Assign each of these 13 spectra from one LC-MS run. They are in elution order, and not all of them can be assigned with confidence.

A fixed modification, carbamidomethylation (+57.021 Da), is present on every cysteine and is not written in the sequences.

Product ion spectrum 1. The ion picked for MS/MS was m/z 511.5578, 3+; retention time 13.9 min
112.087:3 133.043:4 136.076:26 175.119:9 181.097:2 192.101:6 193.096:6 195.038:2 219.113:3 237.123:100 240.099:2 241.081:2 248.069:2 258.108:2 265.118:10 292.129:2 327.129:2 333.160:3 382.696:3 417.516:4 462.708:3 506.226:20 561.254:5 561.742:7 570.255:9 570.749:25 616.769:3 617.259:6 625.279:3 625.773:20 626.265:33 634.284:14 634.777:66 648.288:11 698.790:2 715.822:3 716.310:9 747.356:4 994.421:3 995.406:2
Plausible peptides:
1. TYQQ(+0.98)SCVSSCRR	55%
2. TYQ(+0.98)QSCVSSCRR	45%
Localization is not certain.
Matched peaks for the first candidate:
- 175.119: y1
- 333.160: y5 2+
- 382.696: y6 2+
- 462.708: y7 2+
- 506.226: y8 2+
- 570.749: y9 2+
- 634.777: y10 2+
- 716.310: y11 2+
- 265.118: b2
- 561.254: y4-NH3
- 648.288: y5-NH3
- 747.356: y6-NH3
- 994.421: y8-NH3
- 561.742: y9-H2O 2+
- 625.773: y10-H2O 2+
- 626.265: y10-NH3 2+
- 237.123: a2
- 248.069: int. SC
- 258.108: int. QQ(+0.98)
- 292.129: int. YQ
- 112.087: Imm-R-NH3
- 133.043: Imm-C(cam)
- 136.076: Imm-Y

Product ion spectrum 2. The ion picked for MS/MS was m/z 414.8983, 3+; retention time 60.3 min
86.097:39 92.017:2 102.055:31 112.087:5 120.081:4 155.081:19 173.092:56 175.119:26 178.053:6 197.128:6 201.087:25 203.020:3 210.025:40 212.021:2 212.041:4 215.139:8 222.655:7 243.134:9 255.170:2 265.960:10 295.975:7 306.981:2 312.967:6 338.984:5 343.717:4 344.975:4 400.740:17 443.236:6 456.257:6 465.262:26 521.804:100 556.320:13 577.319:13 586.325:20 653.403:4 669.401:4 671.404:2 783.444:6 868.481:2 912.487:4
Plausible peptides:
1. AELENLIRER	99%
Peptide ends: one end was not made by the enzyme
Matched peaks:
- 175.119: y1
- 343.717: y5 2+
- 400.740: y6 2+
- 465.262: y7 2+
- 521.804: y8 2+
- 586.325: y9 2+
- 201.087: b2
- 443.236: y3-NH3
- 556.320: y4-NH3
- 669.401: y5-NH3
- 783.444: y6-NH3
- 912.487: y7-NH3
- 456.257: y7-H2O 2+
- 577.319: y9-H2O 2+
- 173.092: a2
- 215.139: int. EL-CO
- 243.134: int. EL
- 86.097: Imm-L/I
- 102.055: Imm-E
- 112.087: Imm-R-NH3

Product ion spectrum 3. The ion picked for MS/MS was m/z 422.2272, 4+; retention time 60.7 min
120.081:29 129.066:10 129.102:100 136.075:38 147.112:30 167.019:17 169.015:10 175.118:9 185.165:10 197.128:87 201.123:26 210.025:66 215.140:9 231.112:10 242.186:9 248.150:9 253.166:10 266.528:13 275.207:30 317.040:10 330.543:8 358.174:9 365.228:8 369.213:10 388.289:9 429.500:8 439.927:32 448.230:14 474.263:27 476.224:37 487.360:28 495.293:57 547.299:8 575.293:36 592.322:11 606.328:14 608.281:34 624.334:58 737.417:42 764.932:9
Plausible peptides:
1. ELNHVQEVLEGYKK	90%
Peptide ends: one end was not made by the enzyme
Matched peaks:
- 147.112: y1
- 275.207: y2
- 495.293: y4
- 248.150: y4 2+
- 624.334: y5
- 737.417: y6
- 369.213: y6 2+
- 547.299: y9 2+
- 129.102: y1-H2O
- 606.328: y5-H2O
- 474.263: y8-H2O 2+
- 476.224: b4-H2O
- 575.293: b5-H2O
- 215.140: a2
- 136.075: Imm-Y

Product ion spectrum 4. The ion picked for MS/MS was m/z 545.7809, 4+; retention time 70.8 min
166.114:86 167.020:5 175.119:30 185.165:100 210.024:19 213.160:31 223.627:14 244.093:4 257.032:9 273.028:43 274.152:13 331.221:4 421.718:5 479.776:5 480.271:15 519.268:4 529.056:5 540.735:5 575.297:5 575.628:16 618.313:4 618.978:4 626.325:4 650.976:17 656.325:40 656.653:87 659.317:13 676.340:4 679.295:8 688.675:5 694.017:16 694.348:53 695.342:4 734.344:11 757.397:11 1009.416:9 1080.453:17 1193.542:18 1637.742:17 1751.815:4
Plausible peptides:
1. VLN(+0.98)ETRSQYEALVETN(+0.98)RR	45%
2. VLNETRSQYEALVETN(+0.98)RR via the M+1 peak	30%
3. VLNETRSQ(+0.98)YEALVETN(+0.98)RR	20%
Matched peaks for the first candidate:
- 175.119: y1
- 331.221: y2
- 166.114: y2 2+
- 223.627: y3 2+
- 274.152: y4 2+
- 676.340: y5
- 480.271: y8 2+
- 626.325: y10 2+
- 575.297: y14 3+
- 618.313: y15 3+
- 656.653: y16 3+
- 694.348: y17 3+
- 213.160: b2
- 659.317: y5-NH3
- 757.397: y6-H2O
- 185.165: a2

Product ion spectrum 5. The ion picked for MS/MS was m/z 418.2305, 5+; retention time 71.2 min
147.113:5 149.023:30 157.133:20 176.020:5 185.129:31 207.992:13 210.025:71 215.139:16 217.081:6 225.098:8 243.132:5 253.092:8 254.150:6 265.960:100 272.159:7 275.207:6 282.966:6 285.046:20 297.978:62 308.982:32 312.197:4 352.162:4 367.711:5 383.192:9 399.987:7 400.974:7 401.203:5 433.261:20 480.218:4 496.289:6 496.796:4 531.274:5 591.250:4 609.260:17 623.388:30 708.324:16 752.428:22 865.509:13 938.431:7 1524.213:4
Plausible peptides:
1. LASELDHVQEVLEGYKKK via the M+1 peak	90%
Matched peaks:
- 147.113: y1
- 275.207: y2
- 623.388: y5
- 312.197: y5 2+
- 752.428: y6
- 865.509: y7
- 433.261: y7 2+
- 185.129: b2
- 272.159: b3
- 401.203: b4
- 367.711: y6-H2O 2+
- 254.150: b3-H2O
- 383.192: b4-H2O
- 157.133: a2
- 352.162: int. DHV
- 480.218: int. DHVQ

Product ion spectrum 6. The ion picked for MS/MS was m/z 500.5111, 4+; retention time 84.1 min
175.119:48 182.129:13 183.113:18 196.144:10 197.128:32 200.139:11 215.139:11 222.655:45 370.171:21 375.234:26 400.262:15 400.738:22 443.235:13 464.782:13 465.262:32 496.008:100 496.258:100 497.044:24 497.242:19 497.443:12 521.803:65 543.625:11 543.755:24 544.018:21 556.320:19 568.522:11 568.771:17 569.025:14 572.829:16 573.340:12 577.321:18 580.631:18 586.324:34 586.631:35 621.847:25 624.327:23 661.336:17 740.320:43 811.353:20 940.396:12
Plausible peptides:
1. QLERDN(+0.98)AELENLIRER	75%
2. Q(+0.98)LERDNAELENLIRER	10%
Localization is not certain.
Matched peaks for the first candidate:
- 175.119: y1
- 573.340: y4
- 400.738: y6 2+
- 465.262: y7 2+
- 521.803: y8 2+
- 586.324: y9 2+
- 621.847: y10 2+
- 543.625: y13 3+
- 586.631: y14 3+
- 624.327: y15 3+
- 443.235: y3-NH3
- 556.320: y4-NH3
- 577.321: y9-H2O 2+
- 740.320: b6-NH3
- 370.171: b6-H2O 2+
- 811.353: b7-NH3
- 940.396: b8-NH3
- 496.008: p-H2O 4+
- 496.258: p-NH3 4+

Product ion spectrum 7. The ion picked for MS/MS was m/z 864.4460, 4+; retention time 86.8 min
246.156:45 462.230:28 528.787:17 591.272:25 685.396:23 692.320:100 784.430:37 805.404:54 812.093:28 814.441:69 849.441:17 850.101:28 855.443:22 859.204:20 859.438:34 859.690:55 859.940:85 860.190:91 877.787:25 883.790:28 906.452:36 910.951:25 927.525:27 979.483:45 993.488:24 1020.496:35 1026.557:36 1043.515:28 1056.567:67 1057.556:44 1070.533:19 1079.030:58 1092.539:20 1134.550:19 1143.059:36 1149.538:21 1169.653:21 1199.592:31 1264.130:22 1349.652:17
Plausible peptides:
1. RTVNTLEIELQAQHSLRDSLENTLTESEAR via the M+1 peak	99%
Matched peaks:
- 246.156: y2
- 462.230: y4
- 591.272: y5
- 692.320: y6
- 805.404: y7
- 906.452: y8
- 1020.496: y9
- 1149.538: y10
- 1349.652: y12
- 910.951: y16 2+
- 979.483: y17 2+
- 1043.515: y18 2+
- 1079.030: y19 2+
- 1143.059: y20 2+
- 1199.592: y21 2+
- 1264.130: y22 2+
- 685.396: b6
- 814.441: b7
- 927.525: b8
- 1056.567: b9
- 528.787: b9 2+
- 1169.653: b10
- 812.093: b21 3+
- 850.101: b22 3+
- 883.790: b23 3+
- 1134.550: y20-NH3 2+
- 859.690: p-H2O 4+
- 859.940: p-NH3 4+
- 860.190: p-NH3 4+ 13C

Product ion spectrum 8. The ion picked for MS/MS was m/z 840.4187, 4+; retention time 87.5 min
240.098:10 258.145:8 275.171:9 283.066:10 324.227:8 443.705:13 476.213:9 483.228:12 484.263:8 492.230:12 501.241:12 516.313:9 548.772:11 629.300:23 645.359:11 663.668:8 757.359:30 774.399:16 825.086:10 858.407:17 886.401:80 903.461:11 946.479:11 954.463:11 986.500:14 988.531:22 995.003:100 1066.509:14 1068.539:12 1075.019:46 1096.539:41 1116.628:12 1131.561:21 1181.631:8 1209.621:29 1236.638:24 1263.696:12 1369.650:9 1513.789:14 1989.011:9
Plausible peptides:
1. ERSQQQEPLLCPSYQSYFKTIEELQQK via the M+1 peak	99%
Matched peaks:
- 275.171: y2
- 516.313: y4
- 645.359: y5
- 774.399: y6
- 988.531: y8
- 1116.628: y9
- 1263.696: y10
- 1513.789: y12
- 946.479: y15 2+
- 1989.011: y16
- 995.003: y16 2+
- 663.668: y16 3+
- 1075.019: y17 2+
- 1131.561: y18 2+
- 1236.638: y20 2+
- 501.241: b4
- 629.300: b5
- 757.359: b6
- 886.401: b7
- 443.705: b7 2+
- 492.230: b8 2+
- 1096.539: b9
- 548.772: b9 2+
- 1209.621: b10
- 1369.650: b11
- 258.145: y2-NH3
- 1066.509: y17-NH3 2+
- 483.228: b4-H2O
- 858.407: a7
- 1068.539: a9
- 1181.631: a10
- 324.227: int. PLL
- 476.213: int. PSYQ

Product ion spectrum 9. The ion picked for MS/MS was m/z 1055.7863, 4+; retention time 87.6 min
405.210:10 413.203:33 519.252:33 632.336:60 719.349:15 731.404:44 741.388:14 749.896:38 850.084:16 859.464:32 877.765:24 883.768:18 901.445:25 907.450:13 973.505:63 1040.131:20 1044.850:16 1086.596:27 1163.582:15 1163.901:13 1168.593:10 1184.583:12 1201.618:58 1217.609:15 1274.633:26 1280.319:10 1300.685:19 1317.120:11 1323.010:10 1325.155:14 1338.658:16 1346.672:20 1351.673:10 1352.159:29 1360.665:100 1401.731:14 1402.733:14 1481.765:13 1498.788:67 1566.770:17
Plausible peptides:
1. NHEEEVNTLRSQLGDRLNVEVDTAPTVDLNQVLNETR via the M+2 peak	90%
Matched peaks:
- 405.210: y3
- 519.252: y4
- 632.336: y5
- 731.404: y6
- 859.464: y7
- 973.505: y8
- 1086.596: y9
- 1201.618: y10
- 1300.685: y11
- 1401.731: y12
- 1498.788: y13
- 749.896: y13 2+
- 1323.010: y35 3+
- 719.349: b12 2+
- 1274.633: b22 2+
- 850.084: b22 3+
- 1325.155: b23 2+
- 883.768: b23 3+
- 1360.665: b24 2+
- 907.450: b24 3+
- 1566.770: b28 2+
- 1044.850: b28 3+
- 1184.583: y10-NH3
- 1481.765: y13-NH3
- 741.388: y13-NH3 2+
- 1351.673: b24-H2O 2+
- 1352.159: b24-NH3 2+
- 413.203: int. PTVD
- 1402.733: y12 13C

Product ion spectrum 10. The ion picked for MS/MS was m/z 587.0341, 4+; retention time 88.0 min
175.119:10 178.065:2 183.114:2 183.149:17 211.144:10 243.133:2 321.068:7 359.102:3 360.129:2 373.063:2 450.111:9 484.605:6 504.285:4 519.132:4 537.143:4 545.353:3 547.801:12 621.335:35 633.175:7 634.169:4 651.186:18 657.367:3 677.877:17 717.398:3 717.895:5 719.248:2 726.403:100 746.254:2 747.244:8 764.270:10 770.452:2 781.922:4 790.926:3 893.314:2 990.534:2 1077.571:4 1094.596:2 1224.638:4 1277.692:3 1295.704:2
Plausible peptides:
1. CCESNLEPLFSGYIETLRR via the M+1 peak	99%
Matched peaks:
- 175.119: y1
- 545.353: y4
- 504.285: y8 2+
- 1094.596: y9
- 547.801: y9 2+
- 621.335: y10 2+
- 677.877: y11 2+
- 726.403: y12 2+
- 484.605: y12 3+
- 790.926: y13 2+
- 321.068: b2
- 450.111: b3
- 537.143: b4
- 651.186: b5
- 764.270: b6
- 893.314: b7
- 657.367: y5-NH3
- 770.452: y6-NH3
- 990.534: y8-NH3
- 1077.571: y9-NH3
- 1224.638: y10-NH3
- 717.398: y12-H2O 2+
- 717.895: y12-NH3 2+
- 781.922: y13-H2O 2+
- 519.132: b4-H2O
- 633.175: b5-H2O
- 746.254: b6-H2O
- 747.244: b6-NH3
- 183.149: int. PL-CO
- 211.144: int. PL
- 243.133: int. LE

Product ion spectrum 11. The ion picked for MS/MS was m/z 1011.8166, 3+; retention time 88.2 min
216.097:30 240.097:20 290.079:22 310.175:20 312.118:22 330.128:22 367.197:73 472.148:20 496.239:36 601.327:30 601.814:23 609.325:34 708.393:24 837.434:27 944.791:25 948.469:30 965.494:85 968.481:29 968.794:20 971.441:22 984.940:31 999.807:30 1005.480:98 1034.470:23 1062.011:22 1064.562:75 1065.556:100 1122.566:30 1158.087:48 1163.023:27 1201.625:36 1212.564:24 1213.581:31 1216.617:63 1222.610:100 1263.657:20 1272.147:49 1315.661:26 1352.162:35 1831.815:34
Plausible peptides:
1. EAECVEADSGRLASELNHVQEVLEGYK via the M+1 peak	99%
Matched peaks:
- 310.175: y2
- 367.197: y3
- 496.239: y4
- 609.325: y5
- 708.393: y6
- 837.434: y7
- 965.494: y8
- 1064.562: y9
- 1201.625: y10
- 1315.661: y11
- 1122.566: y20 2+
- 1158.087: y21 2+
- 1222.610: y22 2+
- 1272.147: y23 2+
- 1352.162: y24 2+
- 944.791: y25 3+
- 330.128: b3
- 1831.815: b17
- 984.940: b18 2+
- 1034.470: b19 2+
- 1163.023: b21 2+
- 1212.564: b22 2+
- 948.469: y8-NH3
- 312.118: b3-H2O
- 472.148: b4-H2O
- 1005.480: p-H2O 3+
- 290.079: int. EC
- 1065.556: y9 13C

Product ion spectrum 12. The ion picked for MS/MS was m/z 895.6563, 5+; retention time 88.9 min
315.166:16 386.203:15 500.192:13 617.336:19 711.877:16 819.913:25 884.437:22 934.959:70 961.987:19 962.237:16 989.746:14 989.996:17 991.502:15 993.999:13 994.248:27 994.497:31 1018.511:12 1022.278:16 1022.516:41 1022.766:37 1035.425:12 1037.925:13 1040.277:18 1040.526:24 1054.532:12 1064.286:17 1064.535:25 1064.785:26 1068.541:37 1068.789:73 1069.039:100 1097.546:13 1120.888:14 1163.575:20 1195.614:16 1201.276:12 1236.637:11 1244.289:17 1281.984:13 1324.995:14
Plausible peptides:
1. TVNALEIELQAQHNLRDSLENTLTESEARYSSQLSQVQR via the M+3 peak	80%
2. TVNALEIELQAQHN(+0.98)LRDSLENTLTESEARYSSQLSQVQR via the M+2 peak	5%
Either deamidation, or the instrument picked a heavier isotope.
Matched peaks for the first candidate:
- 617.336: y5
- 1195.614: y10
- 711.877: y12 2+
- 819.913: y14 2+
- 884.437: y15 2+
- 934.959: y16 2+
- 991.502: y17 2+
- 1163.575: y20 2+
- 1054.532: y27 3+
- 1120.888: y29 3+
- 1201.276: y31 3+
- 1244.289: y32 3+
- 1281.984: y33 3+
- 1324.995: y34 3+
- 315.166: b3
- 386.203: b4
- 1236.637: b22-H2O 2+

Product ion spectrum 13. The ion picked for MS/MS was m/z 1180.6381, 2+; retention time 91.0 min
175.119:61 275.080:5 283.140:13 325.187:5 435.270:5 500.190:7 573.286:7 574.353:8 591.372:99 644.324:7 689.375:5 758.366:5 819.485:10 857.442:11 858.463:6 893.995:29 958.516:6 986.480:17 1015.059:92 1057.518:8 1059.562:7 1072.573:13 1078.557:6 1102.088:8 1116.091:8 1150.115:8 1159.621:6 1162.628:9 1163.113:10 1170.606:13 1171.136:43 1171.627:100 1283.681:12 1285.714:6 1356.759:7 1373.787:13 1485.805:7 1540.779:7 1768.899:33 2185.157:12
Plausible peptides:
1. KSDLEANVEALIQEIDFLRR via the M+1 peak	99%
Matched peaks:
- 175.119: y1
- 591.372: y4
- 819.485: y6
- 1373.787: y11
- 858.463: y14 2+
- 893.995: y15 2+
- 958.516: y16 2+
- 1015.059: y17 2+
- 1072.573: y18 2+
- 1116.091: y19 2+
- 573.286: b5
- 644.324: b6
- 758.366: b7
- 857.442: b8
- 986.480: b9
- 1057.518: b10
- 1170.606: b11
- 1283.681: b12
- 1540.779: b14
- 1768.899: b16
- 2185.157: b19
- 574.353: y4-NH3
- 689.375: y5-NH3
- 1059.562: y8-NH3
- 1285.714: y10-NH3
- 1356.759: y11-NH3
- 1485.805: y12-NH3
- 1171.136: p-H2O 2+
- 1171.627: p-NH3 2+

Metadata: The sample was obtained from Homo sapiens. The study examines how the hair proteome varies between body locations (head, arm, pubic) and whether this affects detection of genetically variant peptides used for protein-based human identification. Single one-inch hairs from three individuals, four replicate hairs per body location, were analysed by bottom-up proteomics, including one replicate set prepared by protein/DNA co-extraction. Proteolysis: trypsin. Mass spectrometer Q Exactive, fragmentation HCD.